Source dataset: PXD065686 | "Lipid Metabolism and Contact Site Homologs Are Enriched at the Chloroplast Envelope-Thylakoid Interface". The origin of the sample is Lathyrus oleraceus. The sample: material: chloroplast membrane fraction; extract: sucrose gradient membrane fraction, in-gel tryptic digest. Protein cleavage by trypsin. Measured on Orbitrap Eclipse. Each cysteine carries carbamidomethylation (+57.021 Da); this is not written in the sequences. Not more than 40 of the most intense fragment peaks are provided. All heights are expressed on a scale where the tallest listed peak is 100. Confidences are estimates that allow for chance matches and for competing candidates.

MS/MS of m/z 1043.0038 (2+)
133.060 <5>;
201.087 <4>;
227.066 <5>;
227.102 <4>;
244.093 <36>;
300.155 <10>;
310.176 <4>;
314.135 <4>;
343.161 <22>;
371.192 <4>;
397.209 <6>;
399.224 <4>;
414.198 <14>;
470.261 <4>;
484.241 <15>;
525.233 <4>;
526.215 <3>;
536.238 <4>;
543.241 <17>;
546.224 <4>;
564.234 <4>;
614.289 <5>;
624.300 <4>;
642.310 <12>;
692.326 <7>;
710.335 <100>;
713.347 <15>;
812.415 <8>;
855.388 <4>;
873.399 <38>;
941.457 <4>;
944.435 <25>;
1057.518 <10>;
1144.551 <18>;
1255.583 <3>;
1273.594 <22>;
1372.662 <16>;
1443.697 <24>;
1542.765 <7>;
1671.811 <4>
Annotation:
y2 +YK 310.176
y3 +S 397.209
y4 +S 484.241
y6 +PE 710.335
y7 +Y 873.399
y8 +A 944.435
y9 +L 1057.518
y10 +S 1144.551
y11 +E 1273.594
y12 +V 1372.662
y13 +A 1443.697
y14 +V 1542.765
y15 +E 1671.811
b2 +DQ 244.093
b3 +V 343.161
b4 +A 414.198
b5 +E 543.241
b6 +V 642.310
b7 +A 713.347
b8 +V 812.415
b9 +E 941.457
y6-H2O 692.326
y7-H2O 855.388
y11-H2O 1255.583
b2-NH3 227.066
b5-H2O 525.233
b5-NH3 526.215
b6-H2O 624.300
internal-AE 201.087
internal-PE 227.102
internal-VAE 300.155
internal-PES 314.135
internal-AEVA 371.192
internal-VAEV 399.224
Candidates, best first:
#1 DQVAEVAVESLAYPESSYK 0.99
PTMs: none; Monoisotopic mass: 2083.9950 Da; Explained intensity: 95%; Cleavages seen: 15 of 18; Protein match: NAD(P)-binding domain-containing protein (KIW84_041239, A0A9D4X7J3); Position in protein: 248-266; Observed mass: 2083.993 Da; Order not fixed by the main ion series: D1-Q2, P14-E15, Y18-K19